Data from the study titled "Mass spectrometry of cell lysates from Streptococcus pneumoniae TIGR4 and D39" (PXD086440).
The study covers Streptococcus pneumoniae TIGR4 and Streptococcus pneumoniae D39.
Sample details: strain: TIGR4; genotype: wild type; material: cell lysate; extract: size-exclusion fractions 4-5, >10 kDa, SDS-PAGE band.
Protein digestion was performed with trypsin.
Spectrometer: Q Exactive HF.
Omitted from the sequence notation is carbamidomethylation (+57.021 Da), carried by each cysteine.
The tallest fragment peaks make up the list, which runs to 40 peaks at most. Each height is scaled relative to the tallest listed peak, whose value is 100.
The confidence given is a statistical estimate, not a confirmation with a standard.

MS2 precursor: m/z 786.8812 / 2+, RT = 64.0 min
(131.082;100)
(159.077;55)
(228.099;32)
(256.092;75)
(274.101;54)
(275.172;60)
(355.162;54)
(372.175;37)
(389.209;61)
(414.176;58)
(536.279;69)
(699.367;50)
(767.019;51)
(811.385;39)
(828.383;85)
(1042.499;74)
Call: SADGTVTIEYFNQK (prob. 0.90)
Modifications: none
Chemical formula: C69H105N17O25
Monoisotopic mass: 1571.7468 Da
Explained intensity: 66%
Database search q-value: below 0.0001
Taxon: Streptococcus pneumoniae
Measured neutral mass: 1571.748 Da
Order not shown by the fragments: S1-A2, G4-V6, T7-I8, E9-Y10, Q13-K14
Assignments:
a2: 131.082
y6: 828.383
b3-H2O: 256.092
y8: 1042.499
y4: 536.279
y3: 389.209
y2: 275.172
b2: 159.077
b3: 274.101